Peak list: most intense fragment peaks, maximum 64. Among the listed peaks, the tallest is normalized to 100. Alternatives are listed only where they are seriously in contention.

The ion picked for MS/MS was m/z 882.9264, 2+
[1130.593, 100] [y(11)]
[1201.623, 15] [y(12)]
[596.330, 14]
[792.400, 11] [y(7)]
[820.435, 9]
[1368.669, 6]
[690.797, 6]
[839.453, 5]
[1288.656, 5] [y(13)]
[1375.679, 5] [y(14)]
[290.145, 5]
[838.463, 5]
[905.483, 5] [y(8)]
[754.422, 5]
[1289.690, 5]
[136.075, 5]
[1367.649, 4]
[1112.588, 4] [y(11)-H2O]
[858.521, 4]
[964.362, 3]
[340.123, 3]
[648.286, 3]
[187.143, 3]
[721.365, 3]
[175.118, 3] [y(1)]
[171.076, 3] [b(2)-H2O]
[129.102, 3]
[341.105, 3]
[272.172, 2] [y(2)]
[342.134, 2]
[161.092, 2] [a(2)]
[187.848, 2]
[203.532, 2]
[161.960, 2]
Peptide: TSSNSSAPGAISAFQSPR [0.90]
PTMs: none
Formula: C73H117N23O28
Calculated mass: 1763.8438 Da
Explained intensity: 61%
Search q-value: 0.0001
Protein match: non-specific serine/threonine protein kinase (MEDL_68172, A0A8S3VGS3)
Protein positions: 614-631
Order taken from the database: T1-N4, P8-A10, S12-S16

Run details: Species sampled: Mytilus edulis. The sample: material: digestive gland mitochondria; extract: phosphoprotein enrichment; treatment: hypoxia-reoxygenation (10 min anoxia, 15 min reoxygenation). Proteins were cut into peptides with trypsin. The measurements were made on Q Exactive.